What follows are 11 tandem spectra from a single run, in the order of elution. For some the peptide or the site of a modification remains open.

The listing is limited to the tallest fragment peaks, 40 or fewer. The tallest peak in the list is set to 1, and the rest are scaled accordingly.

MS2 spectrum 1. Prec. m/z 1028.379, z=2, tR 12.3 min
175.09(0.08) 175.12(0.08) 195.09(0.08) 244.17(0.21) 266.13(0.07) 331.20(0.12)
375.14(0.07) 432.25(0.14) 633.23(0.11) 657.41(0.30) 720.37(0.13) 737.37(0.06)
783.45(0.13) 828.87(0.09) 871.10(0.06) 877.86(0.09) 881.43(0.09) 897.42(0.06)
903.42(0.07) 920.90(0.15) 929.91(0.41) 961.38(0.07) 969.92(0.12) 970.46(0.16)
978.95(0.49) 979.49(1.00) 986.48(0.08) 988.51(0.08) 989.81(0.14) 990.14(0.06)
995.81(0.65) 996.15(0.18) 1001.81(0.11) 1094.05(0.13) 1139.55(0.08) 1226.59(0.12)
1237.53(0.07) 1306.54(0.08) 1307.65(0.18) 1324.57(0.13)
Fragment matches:
- 244.17: y2
- 331.20: y3
- 432.25: y4
- 657.41: y6
- 881.43: y8
- 375.14: b4
- 633.23: b6
- 783.45: y8-H3PO4
- 1237.53: y12-H3PO4
- 1324.57: y13-H3PO4
- 877.86: y17-H3PO4++
- 175.09: a2
Match: AMGDEESGDS(+79.97)DGS(+79.97)PKTSPK at M+1 (80%); alternatively AMGDEES(+79.97)GDSDGS(+79.97)PKTSPK at M+1 (10%)

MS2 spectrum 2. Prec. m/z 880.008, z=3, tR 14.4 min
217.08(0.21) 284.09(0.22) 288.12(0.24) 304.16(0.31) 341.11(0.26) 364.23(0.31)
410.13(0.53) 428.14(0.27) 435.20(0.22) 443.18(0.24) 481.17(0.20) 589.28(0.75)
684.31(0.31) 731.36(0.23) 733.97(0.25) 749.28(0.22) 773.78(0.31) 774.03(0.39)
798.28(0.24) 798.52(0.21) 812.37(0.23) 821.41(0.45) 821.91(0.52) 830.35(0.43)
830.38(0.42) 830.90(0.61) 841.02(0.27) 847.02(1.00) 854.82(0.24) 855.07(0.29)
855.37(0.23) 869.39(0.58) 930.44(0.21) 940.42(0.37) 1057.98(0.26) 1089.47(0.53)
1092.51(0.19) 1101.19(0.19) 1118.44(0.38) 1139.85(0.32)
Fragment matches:
- 684.31: y6
- 812.37: y8
- 869.39: y9
- 435.20: y9++
- 940.42: y10
Match: SDSEGDDDGRGSSGC(+57.02)SEAGGAGHEEGR (60%)

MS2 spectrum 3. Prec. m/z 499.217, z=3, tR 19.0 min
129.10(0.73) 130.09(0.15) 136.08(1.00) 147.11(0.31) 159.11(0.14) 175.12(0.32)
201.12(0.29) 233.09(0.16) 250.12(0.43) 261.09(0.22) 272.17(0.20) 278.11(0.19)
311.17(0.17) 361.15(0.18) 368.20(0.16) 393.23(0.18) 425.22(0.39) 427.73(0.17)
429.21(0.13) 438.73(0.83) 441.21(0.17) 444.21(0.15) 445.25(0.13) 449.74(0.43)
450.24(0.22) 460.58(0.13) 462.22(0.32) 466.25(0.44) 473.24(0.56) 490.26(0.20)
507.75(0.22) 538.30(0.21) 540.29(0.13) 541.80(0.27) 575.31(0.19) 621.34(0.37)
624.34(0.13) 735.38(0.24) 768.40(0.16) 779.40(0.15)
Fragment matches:
- 175.12: y1
- 272.17: y2
- 779.40: y6
- 438.73: y7++
- 278.11: b2
- 473.24: y8-H3PO4++
- 261.09: b2-NH3
- 250.12: a2
- 136.08: immonium Y
Match: NYSSS(+79.97)PPC(+57.02)HLPR at M+1 (60%)

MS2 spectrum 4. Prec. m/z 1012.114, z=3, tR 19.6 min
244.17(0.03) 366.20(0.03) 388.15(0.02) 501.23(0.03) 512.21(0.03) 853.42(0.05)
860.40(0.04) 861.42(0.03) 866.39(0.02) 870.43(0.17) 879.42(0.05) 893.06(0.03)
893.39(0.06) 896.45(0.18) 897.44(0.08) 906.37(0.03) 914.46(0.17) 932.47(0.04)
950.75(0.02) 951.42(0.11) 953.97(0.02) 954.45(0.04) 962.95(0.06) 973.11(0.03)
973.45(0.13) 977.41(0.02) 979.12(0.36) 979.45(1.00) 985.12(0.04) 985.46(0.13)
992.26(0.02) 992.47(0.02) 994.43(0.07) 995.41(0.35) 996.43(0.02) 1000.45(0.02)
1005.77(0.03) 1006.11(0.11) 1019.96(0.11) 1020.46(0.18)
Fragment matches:
- 366.20: y8++
- 1019.96: y24++
- 995.41: b8
- 897.44: b8-H3PO4
- 977.41: b8-H2O
- 954.45: b9-H3PO4
- 979.12: prec-H3PO4+++
- 1005.77: prec-H2O+++
- 1006.11: prec-NH3+++
- 979.45: prec-H3PO4+++ iso1
- 1020.46: y24++ iso1
Match: LQDSRS(+79.97)LDGLSGAC(+57.02)GGGGSSSSGETGAGGGRR at M+1 (30%); alternatively LQDS(+79.97)RSLDGLSGAC(+57.02)GGGGSSSSGETGAGGGRR at M+1 (30%)

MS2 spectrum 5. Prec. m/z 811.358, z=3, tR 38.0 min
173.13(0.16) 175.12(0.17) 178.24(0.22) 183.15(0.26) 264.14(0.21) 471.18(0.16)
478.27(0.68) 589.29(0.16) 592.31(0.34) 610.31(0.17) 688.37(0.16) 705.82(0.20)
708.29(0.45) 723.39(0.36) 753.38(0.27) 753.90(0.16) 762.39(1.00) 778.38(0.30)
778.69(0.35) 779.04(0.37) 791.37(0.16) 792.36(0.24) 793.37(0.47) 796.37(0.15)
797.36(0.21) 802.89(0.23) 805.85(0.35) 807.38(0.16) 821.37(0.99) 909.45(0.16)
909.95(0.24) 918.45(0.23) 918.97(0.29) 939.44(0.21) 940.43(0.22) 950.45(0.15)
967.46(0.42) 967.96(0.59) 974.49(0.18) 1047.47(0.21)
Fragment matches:
- 478.27: y4
- 592.31: y5
- 805.85: y13++
- 708.29: b5
- 821.37: b6
- 1047.47: b8
- 688.37: y6-NH3
- 610.31: b5-H3PO4
- 723.39: b6-H3PO4
- 793.37: a6
- 471.18: int PEED
Match: RQS(+79.97)QQLPEEDC(+57.02)M(+15.99)QLNPSFK at M+1 (90%)
Modifications: phosphorylation on S3, carbamidomethylation on C11 and oxidation on M12; Chemical formula: C97H156N29O38PS2; Monoisotopic mass: 2430.0345 Da; Cleavages seen: 5 of 18

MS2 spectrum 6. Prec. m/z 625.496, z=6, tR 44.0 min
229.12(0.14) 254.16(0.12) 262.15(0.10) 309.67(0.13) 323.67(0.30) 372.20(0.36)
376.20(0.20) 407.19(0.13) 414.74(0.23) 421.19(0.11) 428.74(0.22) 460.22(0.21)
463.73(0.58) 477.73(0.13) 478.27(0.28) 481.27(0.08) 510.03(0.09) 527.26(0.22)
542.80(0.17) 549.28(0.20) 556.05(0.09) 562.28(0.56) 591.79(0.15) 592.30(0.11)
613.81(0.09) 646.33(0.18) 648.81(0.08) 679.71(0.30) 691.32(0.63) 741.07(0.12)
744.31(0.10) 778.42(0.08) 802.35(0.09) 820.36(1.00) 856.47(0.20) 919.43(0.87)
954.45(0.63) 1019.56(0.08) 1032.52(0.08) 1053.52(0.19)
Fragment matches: no ion series assigned
Match: none found

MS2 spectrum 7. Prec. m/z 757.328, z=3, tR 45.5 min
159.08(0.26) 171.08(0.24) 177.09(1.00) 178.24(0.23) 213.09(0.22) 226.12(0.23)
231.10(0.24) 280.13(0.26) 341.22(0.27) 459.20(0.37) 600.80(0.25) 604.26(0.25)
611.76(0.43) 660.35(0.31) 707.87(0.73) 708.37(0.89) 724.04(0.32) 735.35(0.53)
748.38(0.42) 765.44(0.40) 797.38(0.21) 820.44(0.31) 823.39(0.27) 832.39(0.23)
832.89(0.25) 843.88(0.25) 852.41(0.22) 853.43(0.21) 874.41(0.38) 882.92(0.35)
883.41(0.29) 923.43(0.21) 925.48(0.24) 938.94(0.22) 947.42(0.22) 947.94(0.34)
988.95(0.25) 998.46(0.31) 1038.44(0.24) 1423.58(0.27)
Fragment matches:
- 177.09: y2
- 820.44: y8
- 459.20: b4
- 735.35: b6
- 159.08: y2-H2O
- 604.26: b5-H2O
- 611.76: b11-H3PO4++
- 832.39: b15-H3PO4++
- 882.92: b16-H3PO4++
- 947.42: b17-H3PO4++
- 1038.44: b18-NH3++
- 832.89: b15-H3PO4++ iso1
Match: FSHSYLSDS(+79.97)DTEAKLTETSA at M+1 (40%); alternatively FSHSYLS(+79.97)DSDTEAKLTETSA at M+1 (30%); alternatively FSHSYLSDSDT(+79.97)EAKLTETSA at M+1 (15%)

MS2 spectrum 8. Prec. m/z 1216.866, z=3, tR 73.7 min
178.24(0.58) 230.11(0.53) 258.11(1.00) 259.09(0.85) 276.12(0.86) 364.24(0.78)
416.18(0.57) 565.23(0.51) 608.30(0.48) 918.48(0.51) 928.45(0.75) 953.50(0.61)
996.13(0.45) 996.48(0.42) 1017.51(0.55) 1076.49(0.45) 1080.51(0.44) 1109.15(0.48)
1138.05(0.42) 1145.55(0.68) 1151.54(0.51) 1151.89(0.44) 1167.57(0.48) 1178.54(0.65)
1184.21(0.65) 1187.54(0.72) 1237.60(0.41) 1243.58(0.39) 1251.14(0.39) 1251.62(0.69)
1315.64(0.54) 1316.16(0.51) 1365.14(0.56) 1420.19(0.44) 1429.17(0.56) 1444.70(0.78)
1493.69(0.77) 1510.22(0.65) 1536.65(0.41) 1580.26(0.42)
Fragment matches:
- 276.12: y2
- 565.23: y5
- 364.24: b3
- 608.30: b5
- 918.48: b15++
- 258.11: y2-H2O
- 259.09: y2-NH3
- 416.18: y4-H2O
- 1017.51: b17-H3PO4++
- 1243.58: b21-H3PO4++
Match: LIHEDGIIRPYDRQES(+79.97)EGS(+79.97)DLLEQEMGTQE at M+1 (50%); alternatively LIHEDGIIRPYDRQES(+79.97)EGS(+79.97)DLLEQ(+0.98)EMGTQE (5%)

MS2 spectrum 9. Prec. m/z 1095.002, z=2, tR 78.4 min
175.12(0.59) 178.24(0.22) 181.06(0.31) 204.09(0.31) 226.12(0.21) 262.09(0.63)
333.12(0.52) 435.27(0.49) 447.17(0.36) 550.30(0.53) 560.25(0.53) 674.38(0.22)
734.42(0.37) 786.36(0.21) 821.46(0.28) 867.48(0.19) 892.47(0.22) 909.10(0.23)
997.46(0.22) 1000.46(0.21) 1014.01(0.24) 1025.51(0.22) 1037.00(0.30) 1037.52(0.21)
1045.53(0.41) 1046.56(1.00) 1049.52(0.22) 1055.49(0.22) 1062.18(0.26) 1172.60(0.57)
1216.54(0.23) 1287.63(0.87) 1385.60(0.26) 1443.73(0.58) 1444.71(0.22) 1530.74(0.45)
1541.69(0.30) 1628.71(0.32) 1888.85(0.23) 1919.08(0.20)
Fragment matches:
- 175.12: y1
- 435.27: y3
- 550.30: y4
- 734.42: y6
- 821.46: y7
- 1046.56: y9
- 262.09: b2
- 333.12: b3
- 447.17: b4
- 560.25: b5
- 1172.60: y11-H2O
- 1287.63: y12-H2O
- 1443.73: y14-H2O
- 1444.71: y14-NH3
- 1530.74: y15-H3PO4
- 226.12: int PQ
Match: NM(+15.99)ANLS(+79.97)GVN(+0.98)GSPQSALDFIR at M+1 (55%); alternatively NM(+15.99)ANLSGVNGS(+79.97)PQSALDFIR at M+2 (30%)

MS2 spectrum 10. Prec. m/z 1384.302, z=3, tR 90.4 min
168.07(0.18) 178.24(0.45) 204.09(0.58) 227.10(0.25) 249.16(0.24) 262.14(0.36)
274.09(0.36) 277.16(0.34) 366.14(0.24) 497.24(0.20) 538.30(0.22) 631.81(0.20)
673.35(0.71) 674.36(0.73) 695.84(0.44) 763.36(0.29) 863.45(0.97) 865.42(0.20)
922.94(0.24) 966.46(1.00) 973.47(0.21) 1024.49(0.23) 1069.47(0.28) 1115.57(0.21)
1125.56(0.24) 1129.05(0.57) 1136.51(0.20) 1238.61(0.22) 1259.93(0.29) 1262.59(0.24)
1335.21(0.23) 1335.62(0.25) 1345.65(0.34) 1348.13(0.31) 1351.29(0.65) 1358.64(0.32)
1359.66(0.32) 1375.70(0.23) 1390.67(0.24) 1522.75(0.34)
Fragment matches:
- 262.14: y2
- 538.30: y4
- 863.45: y7
- 1125.56: y9
- 631.81: y10++
- 1390.67: y12
- 695.84: y12++
- 966.46: y17++
- 1129.05: y20++
- 277.16: b2
- 497.24: b4
- 865.42: b8-H3PO4
- 1358.64: b13-H3PO4
- 249.16: a2
- 1351.29: prec-H3PO4+++
- 227.10: int PE
- 1359.66: b13-H3PO4 iso1
Match: LYYGLS(+79.97)EGEVAGHPAGPDPLDPTDLN(+0.98)GAHFDPEVYLDK at M+1 (90%)
Modifications: phosphorylation on S6 and deamidation on N26; Chemical formula: C184H266N43O65P; Monoisotopic mass: 4148.8569 Da; Cleavages seen: 10 of 37

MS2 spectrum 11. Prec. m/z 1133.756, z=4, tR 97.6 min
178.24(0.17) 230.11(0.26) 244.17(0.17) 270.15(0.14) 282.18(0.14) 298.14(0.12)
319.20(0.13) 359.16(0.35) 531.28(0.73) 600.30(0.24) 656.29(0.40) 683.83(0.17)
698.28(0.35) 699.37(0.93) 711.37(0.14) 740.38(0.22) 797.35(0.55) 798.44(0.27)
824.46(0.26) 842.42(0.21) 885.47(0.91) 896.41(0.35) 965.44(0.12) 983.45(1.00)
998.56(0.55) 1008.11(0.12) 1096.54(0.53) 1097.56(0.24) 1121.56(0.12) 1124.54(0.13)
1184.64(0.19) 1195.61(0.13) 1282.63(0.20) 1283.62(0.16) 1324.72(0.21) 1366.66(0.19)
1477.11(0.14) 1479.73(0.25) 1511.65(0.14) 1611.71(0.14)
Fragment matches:
- 319.20: y3
- 531.28: y5
- 698.28: y6
- 797.35: y7
- 896.41: y8
- 983.45: y9
- 1096.54: y10
- 1195.61: y11
- 1282.63: y12
- 230.11: b2
- 359.16: b3
- 656.29: b6
- 1366.66: b12
- 683.83: b12++
- 1479.73: b13
- 740.38: b13++
- 842.42: b15++
- 600.30: y6-H3PO4
- 699.37: y7-H3PO4
- 798.44: y8-H3PO4
- 885.47: y9-H3PO4
- 965.44: y9-H2O
- 998.56: y10-H3PO4
- 298.14: int EPA
- 711.37: int PQKDEL
Match: TQEPAEPQKDELLGFTDQS(+79.97)FS(+79.97)PEDAESLSVLSVVS(+79.97)PDTAK (40%); alternatively TQEPAEPQKDELLGFTDQSFS(+79.97)PEDAES(+79.97)LSVLSVVS(+79.97)PDTAK (20%); alternatively TQEPAEPQKDELLGFT(+79.97)DQSFS(+79.97)PEDAESLSVLSVVS(+79.97)PDTAK (15%)

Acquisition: Origin (species): Mus musculus. Sample details: strain: C57; material: sensorimotor cortex homogenate; treatment: alpha-synuclein preformed fibrils; time: 3 months post-injection; extract: phosphopeptide enrichment (PolyMAC). Protease: trypsin. Fragmentation was carried out by HCD, with Orbitrap Fusion Lumos as the instrument.